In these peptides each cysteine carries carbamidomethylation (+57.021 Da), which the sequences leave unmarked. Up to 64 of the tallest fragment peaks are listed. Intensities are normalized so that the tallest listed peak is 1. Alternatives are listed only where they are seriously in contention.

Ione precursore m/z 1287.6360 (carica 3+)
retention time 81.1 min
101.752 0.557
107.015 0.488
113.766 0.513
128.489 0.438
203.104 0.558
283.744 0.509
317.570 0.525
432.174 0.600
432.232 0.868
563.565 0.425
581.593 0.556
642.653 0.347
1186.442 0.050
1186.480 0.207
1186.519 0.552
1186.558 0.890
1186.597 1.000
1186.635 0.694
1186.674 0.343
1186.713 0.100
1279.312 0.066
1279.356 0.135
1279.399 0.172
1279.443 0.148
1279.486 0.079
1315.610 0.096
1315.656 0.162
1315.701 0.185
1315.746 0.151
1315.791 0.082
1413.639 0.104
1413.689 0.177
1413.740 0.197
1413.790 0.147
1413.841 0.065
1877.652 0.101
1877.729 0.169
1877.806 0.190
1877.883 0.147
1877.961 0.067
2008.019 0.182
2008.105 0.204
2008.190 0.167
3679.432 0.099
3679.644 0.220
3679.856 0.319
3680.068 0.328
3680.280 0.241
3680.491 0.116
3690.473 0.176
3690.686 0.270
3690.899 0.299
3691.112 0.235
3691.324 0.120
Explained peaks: 432.232 y(3); 1186.597 y(10); 1413.740 y(12); 203.104 b(2); 432.174 b(4)
Assignment: TTDNITEDTVVSETPVNEFNQLVKPVSLWGDAWR
Assignment confidence: low
Measured neutral mass: 3859.886 Da

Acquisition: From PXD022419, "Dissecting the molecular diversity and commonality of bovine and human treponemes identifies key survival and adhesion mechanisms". Digestion protease: trypsin. Measurements were performed with Q Exactive as the instrument.